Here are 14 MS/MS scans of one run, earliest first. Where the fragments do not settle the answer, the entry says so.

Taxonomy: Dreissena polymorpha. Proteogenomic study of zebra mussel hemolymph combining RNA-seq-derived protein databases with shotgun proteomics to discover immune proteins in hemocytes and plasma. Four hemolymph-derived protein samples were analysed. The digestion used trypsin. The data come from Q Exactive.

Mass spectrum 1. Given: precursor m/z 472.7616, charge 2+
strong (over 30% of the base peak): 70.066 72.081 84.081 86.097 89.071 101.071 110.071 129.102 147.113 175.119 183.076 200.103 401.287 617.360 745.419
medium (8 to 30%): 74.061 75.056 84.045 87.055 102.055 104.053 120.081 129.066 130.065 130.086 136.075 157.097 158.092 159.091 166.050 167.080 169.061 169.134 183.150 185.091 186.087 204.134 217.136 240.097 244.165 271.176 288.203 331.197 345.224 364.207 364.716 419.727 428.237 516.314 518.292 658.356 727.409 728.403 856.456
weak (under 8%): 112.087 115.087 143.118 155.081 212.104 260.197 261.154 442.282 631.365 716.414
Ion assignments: 175.119 y1+ | 288.203 y2+ | 401.287 y3+ | 516.314 y4+ | 617.360 y5+ | 745.419 y6+ | 200.103 b2+ | 158.092 y1-NH3+ | 271.176 y2-NH3+ | 727.409 y6-H2O+ | 364.207 y6-H2O++ | 856.456 y7-NH3+ | 428.237 y7-H2O++ | 183.076 b2-NH3+ | 74.061 immonium T | 84.045 immonium Q-NH3 | 86.097 immonium L/I | 101.071 immonium Q | 112.087 immonium R-NH3
Assignment: AQQTDIIR
Estimated confidence: very high, 99%
Mods: none
Share of listed intensity explained: 44%
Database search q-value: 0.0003

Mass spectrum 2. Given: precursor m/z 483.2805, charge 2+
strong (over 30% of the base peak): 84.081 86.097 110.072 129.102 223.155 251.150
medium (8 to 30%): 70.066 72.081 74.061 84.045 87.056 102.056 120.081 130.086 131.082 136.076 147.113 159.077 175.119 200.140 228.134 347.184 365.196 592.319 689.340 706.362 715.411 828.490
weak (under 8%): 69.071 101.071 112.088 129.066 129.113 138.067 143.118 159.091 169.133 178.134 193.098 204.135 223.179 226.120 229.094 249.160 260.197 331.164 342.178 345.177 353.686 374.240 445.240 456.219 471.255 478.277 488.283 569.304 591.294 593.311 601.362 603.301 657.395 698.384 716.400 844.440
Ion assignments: 147.113 y1+ | 260.197 y2+ | 374.240 y3+ | 488.283 y4+ | 601.362 y5+ | 715.411 y6+ | 828.490 y7+ | 251.150 b2+ | 365.196 b3+ | 478.277 b4+ | 592.319 b5+ | 706.362 b6+ | 353.686 b6++ | 129.102 y1-H2O+ | 130.086 y1-NH3+ | 471.255 y4-NH3+ | 698.384 y6-NH3+ | 347.184 b3-H2O+ | 689.340 b6-NH3+ | 345.177 b6-NH3++ | 223.155 a2+ | 200.140 LN-CO internal | 228.134 LN internal | 229.094 NN internal | 342.178 NLN internal | 456.219 NLNN internal | 84.081 immonium K-NH3 | 86.097 immonium L/I | 87.056 immonium N | 110.072 immonium H
Assignment: HLNLNNIK
Estimated confidence: very high, 99%
Mods: none
Share of listed intensity explained: 70%
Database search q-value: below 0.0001

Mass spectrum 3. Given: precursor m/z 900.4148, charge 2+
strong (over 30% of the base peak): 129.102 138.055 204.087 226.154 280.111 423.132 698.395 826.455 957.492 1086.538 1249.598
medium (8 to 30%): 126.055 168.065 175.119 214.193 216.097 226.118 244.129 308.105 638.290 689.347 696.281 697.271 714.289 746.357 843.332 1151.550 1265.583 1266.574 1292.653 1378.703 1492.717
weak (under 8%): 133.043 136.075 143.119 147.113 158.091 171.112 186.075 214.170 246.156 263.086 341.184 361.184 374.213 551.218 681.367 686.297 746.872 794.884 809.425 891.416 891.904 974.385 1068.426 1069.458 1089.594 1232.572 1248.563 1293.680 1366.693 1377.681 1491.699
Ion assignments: 175.119 y1+ | 246.156 y2+ | 374.213 y3+ | 698.395 y6+ | 826.455 y7+ | 957.492 y8+ | 1086.538 y9+ | 1249.598 y10+ | 1377.681 y11+ | 689.347 y11++ | 1492.717 y12+ | 746.872 y12++ | 308.105 b2+ | 423.132 b3+ | 551.218 b4+ | 714.289 b5+ | 843.332 b6+ | 974.385 b7+ | 158.091 y1-NH3+ | 681.367 y6-NH3+ | 809.425 y7-NH3+ | 1232.572 y10-NH3+ | 696.281 b5-H2O+ | 697.271 b5-NH3+ | 133.043 a1+ | 280.111 a2+ | 686.297 a5+ | 891.416 p-H2O++ | 891.904 p-NH3++ | 226.118 QP internal | 244.129 DK internal | 136.075 immonium Y
Assignment: C[Carbamidomethyl]FDKYEMQPNLQAR
Estimated confidence: very high, 99%
Mods: carbamidomethylation on C1
Share of listed intensity explained: 63%
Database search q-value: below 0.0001

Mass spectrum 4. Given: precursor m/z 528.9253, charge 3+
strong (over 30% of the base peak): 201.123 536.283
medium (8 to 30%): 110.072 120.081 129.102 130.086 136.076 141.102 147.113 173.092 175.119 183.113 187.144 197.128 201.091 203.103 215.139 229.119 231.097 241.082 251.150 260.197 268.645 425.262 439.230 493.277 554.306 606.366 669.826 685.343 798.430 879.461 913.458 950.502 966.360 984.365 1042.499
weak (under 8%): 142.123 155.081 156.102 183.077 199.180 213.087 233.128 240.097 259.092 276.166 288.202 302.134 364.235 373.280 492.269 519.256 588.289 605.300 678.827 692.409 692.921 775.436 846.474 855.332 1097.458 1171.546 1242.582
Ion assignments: 147.113 y1+ | 260.197 y2+ | 373.280 y3+ | 187.144 y3++ | 775.436 y6+ | 846.474 y7+ | 492.269 y8++ | 678.827 y11++ | 229.119 b2+ | 129.102 y1-H2O+ | 130.086 y1-NH3+ | 605.300 y10-H2O++ | 669.826 y11-H2O++ | 201.123 a2+ | 110.072 immonium H
Assignment: DLEEDHAC[Carbamidomethyl]IELIK
Estimated confidence: very high, 99%
Mods: carbamidomethylation on C8
Share of listed intensity explained: 32%
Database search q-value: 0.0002

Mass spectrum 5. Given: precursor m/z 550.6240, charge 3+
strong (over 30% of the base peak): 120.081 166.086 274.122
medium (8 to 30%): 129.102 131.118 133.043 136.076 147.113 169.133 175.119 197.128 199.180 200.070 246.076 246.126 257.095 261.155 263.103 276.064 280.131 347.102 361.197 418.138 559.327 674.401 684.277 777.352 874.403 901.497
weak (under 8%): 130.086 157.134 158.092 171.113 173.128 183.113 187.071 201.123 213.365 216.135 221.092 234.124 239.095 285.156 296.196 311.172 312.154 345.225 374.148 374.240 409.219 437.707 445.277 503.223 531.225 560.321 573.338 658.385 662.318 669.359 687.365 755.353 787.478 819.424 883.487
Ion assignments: 166.086 y1+ | 280.131 y2+ | 274.122 b2+ | 263.103 y2-NH3+ | 246.126 a2+ | 311.172 PVN internal | 120.081 immonium F | 133.043 immonium C(cam)
Assignment: LC[Carbamidomethyl]LSKDDKITPVNF
Estimated confidence: low, 60%
Another precursor seems to contribute: C[Carbamidomethyl]DAAIIGEC[Carbamidomethyl]VNALNK (3+), giving 147.113 y1+ | 261.155 y2+ | 276.064 b2+ | 347.102 b3+ | 374.240 y3+ | 418.138 b4+ | 445.277 y4+ | 531.225 b5+ | 658.385 y6+

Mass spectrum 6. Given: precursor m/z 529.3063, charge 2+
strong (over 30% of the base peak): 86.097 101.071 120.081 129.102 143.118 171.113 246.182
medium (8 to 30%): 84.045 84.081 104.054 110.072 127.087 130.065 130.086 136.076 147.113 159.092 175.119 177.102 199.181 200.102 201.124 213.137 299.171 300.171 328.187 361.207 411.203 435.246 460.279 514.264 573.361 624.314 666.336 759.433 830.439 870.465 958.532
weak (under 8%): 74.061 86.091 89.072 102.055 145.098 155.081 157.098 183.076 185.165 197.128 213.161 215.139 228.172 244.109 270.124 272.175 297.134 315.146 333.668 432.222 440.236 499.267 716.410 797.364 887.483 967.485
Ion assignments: 147.113 y1+ | 246.182 y2+ | 361.207 y3+ | 460.279 y4+ | 573.361 y5+ | 759.433 y6+ | 958.532 y8+ | 171.113 b2+ | 299.171 b3+ | 129.102 y1-H2O+ | 130.086 y1-NH3+ | 228.172 y2-H2O+ | 870.465 y7-NH3+ | 435.246 y7-H2O++ | 143.118 a2+ | 185.165 LV-CO internal | 200.102 AQ internal | 213.161 LV internal | 272.175 WL-CO internal | 300.171 WL internal | 315.146 QW internal | 328.187 LVD internal | 499.267 AQWL internal | 514.264 WLVD internal | 84.045 immonium Q-NH3 | 84.081 immonium K-NH3 | 86.097 immonium L/I | 101.071 immonium Q | 159.092 immonium W
Assignment: VAQWLVDVK
Estimated confidence: very high, 99%
Mods: none
Share of listed intensity explained: 65%
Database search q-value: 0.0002

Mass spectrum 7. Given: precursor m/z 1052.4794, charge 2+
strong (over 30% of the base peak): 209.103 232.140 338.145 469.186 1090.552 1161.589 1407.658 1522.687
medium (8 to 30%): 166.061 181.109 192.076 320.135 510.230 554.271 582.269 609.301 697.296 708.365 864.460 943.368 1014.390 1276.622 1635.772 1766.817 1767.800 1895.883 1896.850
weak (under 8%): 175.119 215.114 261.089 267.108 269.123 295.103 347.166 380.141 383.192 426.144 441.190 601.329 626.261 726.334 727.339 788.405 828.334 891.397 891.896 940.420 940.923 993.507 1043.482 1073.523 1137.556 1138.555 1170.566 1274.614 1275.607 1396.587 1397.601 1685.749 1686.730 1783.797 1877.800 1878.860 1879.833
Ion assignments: 175.119 y1+ | 232.140 y2+ | 347.166 y3+ | 510.230 y4+ | 609.301 y5+ | 708.365 y6+ | 864.460 y8+ | 993.507 y9+ | 1090.552 y10+ | 1161.589 y11+ | 1276.622 y12+ | 1407.658 y13+ | 1522.687 y14+ | 1635.772 y15+ | 1766.817 y16+ | 209.103 b2+ | 338.145 b3+ | 469.186 b4+ | 582.269 b5+ | 697.296 b6+ | 828.334 b7+ | 943.368 b8+ | 1014.390 b9+ | 1396.587 b13+ | 215.114 y2-NH3+ | 1073.523 y10-NH3+ | 320.135 b3-H2O+ | 181.109 a2+ | 441.190 a4+ | 554.271 a5+ | 1043.482 p-H2O++ | 261.089 EM internal | 267.108 HE internal | 383.192 PEGV internal | 1397.601 b13+ 13C
Assignment: AHEMIDMDAPEGVVVYDGR
Estimated confidence: very high, 99%
Mods: none
Share of listed intensity explained: 81%
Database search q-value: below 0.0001

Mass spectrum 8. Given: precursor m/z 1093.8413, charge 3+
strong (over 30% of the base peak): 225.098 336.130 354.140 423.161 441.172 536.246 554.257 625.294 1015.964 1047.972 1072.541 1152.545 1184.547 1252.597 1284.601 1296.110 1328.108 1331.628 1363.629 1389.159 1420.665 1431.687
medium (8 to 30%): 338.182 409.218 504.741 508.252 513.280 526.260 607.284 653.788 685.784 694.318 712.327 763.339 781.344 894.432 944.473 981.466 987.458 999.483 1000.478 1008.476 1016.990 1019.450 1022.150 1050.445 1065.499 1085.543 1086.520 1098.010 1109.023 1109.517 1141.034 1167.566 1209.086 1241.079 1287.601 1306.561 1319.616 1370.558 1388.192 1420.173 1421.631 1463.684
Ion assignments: 338.182 y2+ | 1008.476 y7+ | 504.741 y7++ | 1370.558 y10+ | 685.784 y10++ | 1019.450 y17++ | 1047.972 y18++ | 1141.034 y20++ | 1184.547 y21++ | 1241.079 y22++ | 1284.601 y23++ | 1328.108 y24++ | 1363.629 y25++ | 1420.173 y26++ | 1463.684 y27++ | 354.140 b3+ | 441.172 b4+ | 554.257 b5+ | 625.294 b6+ | 712.327 b7+ | 999.483 b10+ | 1086.520 b11+ | 944.473 y7-CH4SO+ | 1306.561 y10-CH4SO+ | 653.788 y10-CH4SO++ | 987.458 y17-CH4SO++ | 1109.023 y20-CH4SO++ | 1152.545 y21-CH4SO++ | 1209.086 y22-CH4SO++ | 1252.597 y23-CH4SO++ | 1296.110 y24-CH4SO++ | 1319.616 y24-NH3++ | 1331.628 y25-CH4SO++ | 1431.687 y27-CH4SO++ | 336.130 b3-H2O+ | 423.161 b4-H2O+ | 536.246 b5-H2O+ | 607.284 b6-H2O+ | 694.318 b7-H2O+ | 781.344 b8-H2O+ | 894.432 b9-H2O+ | 981.466 b10-H2O+ | 1167.566 b12-H2O+ | 526.260 a5+ | 225.098 HS internal | 409.218 HSLA internal | 1000.478 b10+ 13C | 1109.517 y20-CH4SO++ 13C | 1420.665 y26++ 13C
Assignment: SEHSLASSLSSVGPITVAADC[Carbamidomethyl]SDRGFM[Oxidation]YYR
Estimated confidence: high, 90%
Mods: carbamidomethylation on C21 and oxidation on M27
Share of listed intensity explained: 83%
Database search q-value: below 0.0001

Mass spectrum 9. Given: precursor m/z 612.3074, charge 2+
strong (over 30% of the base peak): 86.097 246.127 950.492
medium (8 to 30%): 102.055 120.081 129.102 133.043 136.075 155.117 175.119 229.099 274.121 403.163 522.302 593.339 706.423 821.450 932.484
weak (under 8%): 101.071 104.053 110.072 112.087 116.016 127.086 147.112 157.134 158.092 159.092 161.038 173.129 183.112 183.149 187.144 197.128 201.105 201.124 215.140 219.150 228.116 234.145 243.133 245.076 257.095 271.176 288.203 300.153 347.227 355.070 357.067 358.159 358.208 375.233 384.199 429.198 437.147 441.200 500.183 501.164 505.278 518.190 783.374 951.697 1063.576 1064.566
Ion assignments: 175.119 y1+ | 288.203 y2+ | 375.233 y3+ | 522.302 y4+ | 593.339 y5+ | 706.423 y6+ | 821.450 y7+ | 950.492 y8+ | 1063.576 y9+ | 274.121 b2+ | 403.163 b3+ | 518.190 b4+ | 158.092 y1-NH3+ | 271.176 y2-NH3+ | 358.208 y3-NH3+ | 505.278 y4-NH3+ | 932.484 y8-H2O+ | 500.183 b4-H2O+ | 133.043 a1+ | 246.127 a2+ | 173.129 SI-CO internal | 183.112 SI-H2O internal | 201.124 SI internal | 215.140 LE-CO internal | 243.133 LE internal | 245.076 ED internal | 300.153 DLA internal | 358.159 LED internal | 429.198 EDLA internal | 86.097 immonium L/I | 102.055 immonium E | 112.087 immonium R-NH3 | 120.081 immonium F
Assignment: C[Carbamidomethyl]LEDLAFSIR
Estimated confidence: very high, 99%
Mods: carbamidomethylation on C1
Share of listed intensity explained: 79%
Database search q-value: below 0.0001

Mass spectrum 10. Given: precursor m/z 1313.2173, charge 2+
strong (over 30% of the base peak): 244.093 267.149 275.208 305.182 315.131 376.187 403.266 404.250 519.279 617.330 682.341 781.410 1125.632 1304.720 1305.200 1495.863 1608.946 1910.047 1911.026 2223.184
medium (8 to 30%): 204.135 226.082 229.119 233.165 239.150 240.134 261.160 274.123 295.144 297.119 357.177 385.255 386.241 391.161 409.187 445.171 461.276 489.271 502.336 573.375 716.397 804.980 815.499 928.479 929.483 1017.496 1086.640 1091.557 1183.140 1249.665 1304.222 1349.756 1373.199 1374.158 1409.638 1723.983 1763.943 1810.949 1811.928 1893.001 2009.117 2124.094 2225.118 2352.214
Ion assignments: 275.208 y2+ | 403.266 y3+ | 502.336 y4+ | 573.375 y5+ | 815.499 y7+ | 1086.640 y9+ | 1495.863 y13+ | 1608.946 y14+ | 804.980 y14++ | 1723.983 y15+ | 1910.047 y17+ | 2009.117 y18+ | 1125.632 y20++ | 1183.140 y21++ | 261.160 b2+ | 376.187 b3+ | 489.271 b4+ | 617.330 b5+ | 716.397 b6+ | 1017.496 b9+ | 1810.949 b16+ | 2124.094 b19+ | 2223.184 b20+ | 385.255 y3-H2O+ | 386.241 y3-NH3+ | 1893.001 y17-NH3+ | 233.165 a2+ | 461.276 a4+ | 1304.222 p-H2O++ | 1304.720 p-NH3++ | 229.119 LD internal | 357.177 DLQ internal
Assignment: FLDLQVGEDLPQAIRDELAVQKK
Estimated confidence: very high, 99%
Mods: none
Share of listed intensity explained: 53%
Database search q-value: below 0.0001

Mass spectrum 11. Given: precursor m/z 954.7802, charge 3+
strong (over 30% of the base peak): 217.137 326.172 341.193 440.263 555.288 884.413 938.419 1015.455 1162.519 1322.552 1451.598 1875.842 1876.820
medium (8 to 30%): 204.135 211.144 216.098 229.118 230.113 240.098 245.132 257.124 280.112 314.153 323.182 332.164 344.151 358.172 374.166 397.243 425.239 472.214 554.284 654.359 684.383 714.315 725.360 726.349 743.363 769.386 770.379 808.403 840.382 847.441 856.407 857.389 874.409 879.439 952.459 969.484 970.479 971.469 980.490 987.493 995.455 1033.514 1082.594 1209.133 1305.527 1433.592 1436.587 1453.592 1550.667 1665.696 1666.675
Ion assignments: 204.135 y2+ | 341.193 y3+ | 440.263 y4+ | 555.288 y5+ | 654.359 y6+ | 769.386 y7+ | 884.413 y8+ | 1015.455 y9+ | 1162.519 y10+ | 1322.552 y11+ | 1451.598 y12+ | 1550.667 y13+ | 1665.696 y14+ | 1875.842 y16+ | 938.419 y16++ | 245.132 b2+ | 332.164 b3+ | 874.409 b8+ | 987.493 b9+ | 323.182 y3-H2O+ | 1305.527 y11-NH3+ | 1433.592 y12-H2O+ | 314.153 b3-H2O+ | 856.407 b8-H2O+ | 857.389 b8-NH3+ | 969.484 b9-H2O+ | 970.479 b9-NH3+ | 217.137 a2+ | 211.144 IP internal | 216.098 NT internal | 229.118 LD internal | 230.113 TQ internal | 257.124 QQ internal | 326.172 PLD internal | 358.172 TQQ internal | 374.166 SANT internal | 425.239 PLDV internal | 472.214 NTQQ internal | 554.284 PLDVE internal | 714.315 PLDVEC[Carbamidomethyl] internal
Assignment: LMSANTQQIPLDVEC[Carbamidomethyl]FMDDVDVHGK
Estimated confidence: very high, 99%
Mods: carbamidomethylation on C15
Share of listed intensity explained: 76%
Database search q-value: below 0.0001

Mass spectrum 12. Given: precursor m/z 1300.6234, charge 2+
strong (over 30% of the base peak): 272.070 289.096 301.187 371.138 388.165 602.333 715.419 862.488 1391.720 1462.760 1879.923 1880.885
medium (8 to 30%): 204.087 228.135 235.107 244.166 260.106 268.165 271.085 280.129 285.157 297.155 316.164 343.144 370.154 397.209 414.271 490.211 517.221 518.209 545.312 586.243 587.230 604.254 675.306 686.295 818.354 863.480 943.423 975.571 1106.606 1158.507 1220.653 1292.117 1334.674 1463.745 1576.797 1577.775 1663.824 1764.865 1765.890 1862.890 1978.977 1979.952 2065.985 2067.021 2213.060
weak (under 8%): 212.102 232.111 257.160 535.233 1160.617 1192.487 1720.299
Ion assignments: 244.166 y2+ | 301.187 y3+ | 414.271 y4+ | 545.312 y5+ | 602.333 y6+ | 715.419 y7+ | 862.488 y8+ | 975.571 y9+ | 1106.606 y10+ | 1220.653 y11+ | 1391.720 y13+ | 1462.760 y14+ | 1576.797 y15+ | 1663.824 y16+ | 1764.865 y17+ | 1879.923 y18+ | 1978.977 y19+ | 2065.985 y20+ | 2213.060 y21+ | 289.096 b2+ | 388.165 b3+ | 535.233 b4+ | 1862.890 y18-NH3+ | 271.085 b2-H2O+ | 272.070 b2-NH3+ | 370.154 b3-H2O+ | 371.138 b3-NH3+ | 517.221 b4-H2O+ | 518.209 b4-NH3+ | 604.254 b5-H2O+ | 818.354 b7-H2O+ | 1192.487 b11-NH3+ | 1292.117 p-NH3++ | 232.111 C[Carbamidomethyl]V-CO internal | 235.107 FS internal | 260.106 C[Carbamidomethyl]V internal | 268.165 IGP internal
Assignment: QC[Carbamidomethyl]VFSVDTSNAGNNMLFIGMIGPK
Estimated confidence: very high, 99%
Mods: carbamidomethylation on C2
Share of listed intensity explained: 73%
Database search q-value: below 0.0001

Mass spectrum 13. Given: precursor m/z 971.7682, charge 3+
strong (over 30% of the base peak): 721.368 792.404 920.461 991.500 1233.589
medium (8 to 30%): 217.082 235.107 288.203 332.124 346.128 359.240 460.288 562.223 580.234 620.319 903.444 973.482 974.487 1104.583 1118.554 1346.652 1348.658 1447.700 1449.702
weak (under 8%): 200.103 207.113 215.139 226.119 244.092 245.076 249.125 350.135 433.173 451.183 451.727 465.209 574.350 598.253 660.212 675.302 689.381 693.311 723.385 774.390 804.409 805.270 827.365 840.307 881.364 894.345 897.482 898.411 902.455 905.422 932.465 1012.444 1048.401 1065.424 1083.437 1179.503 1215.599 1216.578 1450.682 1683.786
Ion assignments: 288.203 y2+ | 359.240 y3+ | 460.288 y4+ | 620.319 y5+ | 721.368 y6+ | 792.404 y7+ | 920.461 y8+ | 991.500 y9+ | 1104.583 y10+ | 1348.658 y12+ | 1449.702 y13+ | 1683.786 y15+ | 840.307 b8+ | 1083.437 b11+ | 774.390 y7-H2O+ | 902.455 y8-H2O+ | 903.444 y8-NH3+ | 451.727 y8-H2O++ | 973.482 y9-H2O+ | 244.092 b3-H2O+ | 660.212 b7-NH3+ | 1065.424 b11-H2O+ | 200.103 AQ internal | 207.113 YA-CO internal | 217.082 TD internal | 235.107 YA internal | 245.076 DE internal | 249.125 FT internal | 346.128 TDE internal | 451.183 SFTD internal
Assignment: SSSADDNYATAFSFTDEIAQATC[Carbamidomethyl]TAIR
Estimated confidence: very high, 99%
Mods: carbamidomethylation on C23
Share of listed intensity explained: 67%
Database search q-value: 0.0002

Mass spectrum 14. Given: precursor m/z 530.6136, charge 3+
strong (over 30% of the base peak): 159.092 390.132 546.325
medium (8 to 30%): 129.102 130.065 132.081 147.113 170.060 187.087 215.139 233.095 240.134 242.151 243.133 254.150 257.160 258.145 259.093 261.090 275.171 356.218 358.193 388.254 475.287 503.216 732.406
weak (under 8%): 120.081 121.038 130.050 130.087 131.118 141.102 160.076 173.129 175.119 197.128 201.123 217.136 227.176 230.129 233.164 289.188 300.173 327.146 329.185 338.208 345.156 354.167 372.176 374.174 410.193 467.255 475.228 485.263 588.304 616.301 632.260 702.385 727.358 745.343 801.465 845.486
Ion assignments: 147.113 y1+ | 275.171 y2+ | 388.254 y3+ | 475.287 y4+ | 546.325 y5+ | 732.406 y6+ | 845.486 y7+ | 261.090 b2+ | 390.132 b3+ | 503.216 b4+ | 616.301 b5+ | 745.343 b6+ | 129.102 y1-H2O+ | 130.087 y1-NH3+ | 257.160 y2-H2O+ | 258.145 y2-NH3+ | 358.193 y6-NH3++ | 233.095 a2+ | 588.304 a5+ | 173.129 SL-CO internal | 201.123 SL internal | 215.139 EI-CO internal | 227.176 IL internal | 242.151 LQ internal | 243.133 EI internal | 259.093 EE internal | 300.173 LW internal | 327.146 WAS-H2O internal | 338.208 EIL-H2O internal | 345.156 WAS internal | 354.167 EEI-H2O internal | 356.218 EIL internal | 372.176 EEI internal | 485.263 EEIL internal | 159.092 immonium W
Assignment: MEEILELWASLQK
Estimated confidence: very high, 99%
Mods: none
Share of listed intensity explained: 78%
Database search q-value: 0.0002